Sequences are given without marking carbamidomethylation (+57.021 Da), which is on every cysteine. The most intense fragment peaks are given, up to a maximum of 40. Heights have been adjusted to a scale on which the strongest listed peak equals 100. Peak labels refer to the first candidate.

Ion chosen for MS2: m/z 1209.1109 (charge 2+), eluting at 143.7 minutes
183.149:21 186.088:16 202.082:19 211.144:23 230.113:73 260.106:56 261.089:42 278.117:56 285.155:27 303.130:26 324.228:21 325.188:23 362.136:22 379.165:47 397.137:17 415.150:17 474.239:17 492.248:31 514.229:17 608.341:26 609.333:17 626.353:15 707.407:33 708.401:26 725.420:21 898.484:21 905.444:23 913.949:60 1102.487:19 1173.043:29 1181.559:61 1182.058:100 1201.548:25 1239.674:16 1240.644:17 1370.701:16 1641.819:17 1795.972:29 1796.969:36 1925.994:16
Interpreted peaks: [(278.117, "y2"), (379.165, "y3"), (492.248, "y4"), (202.082, "b2"), (303.130, "b3"), (626.353, "b6"), (725.420, "b7"), (1370.701, "b13"), (1641.819, "b16"), (913.949, "b18(2+)"), (260.106, "y2-H2O"), (261.089, "y2-NH3"), (362.136, "y3-NH3"), (474.239, "y4-H2O"), (608.341, "b6-H2O"), (707.407, "b7-H2O"), (708.401, "b7-NH3"), (905.444, "b18-NH3(2+)"), (183.149, "internal-PI-CO"), (186.088, "internal-NA"), (211.144, "internal-PI"), (230.113, "internal-TQ"), (285.155, "internal-VNA"), (324.228, "internal-PIL")]
Possible peptides:
* SNTPILVDGKDVMGDVNAVLTQM: near certain
Calculated monoisotopic mass: 2416.1978 Da
Bond coverage: 10 of 22
Protein match: Glucose-6-phosphate isomerase (NEMVEDRAFT_v1g189712, A7SGU1)
Organism: Nematostella vectensis
Precursor neutral mass: 2416.207 Da
Peptide ends: one end was not made by the enzyme
Order not shown by the fragments: S1-N2, P4-L6, D8-M13, G14-V16, N17-A18, Q22-M23

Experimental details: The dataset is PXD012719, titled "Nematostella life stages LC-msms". organism=Nematostella vectensis. Protease used: trypsin. Fragmentation by HCD; spectra measured on Q Exactive.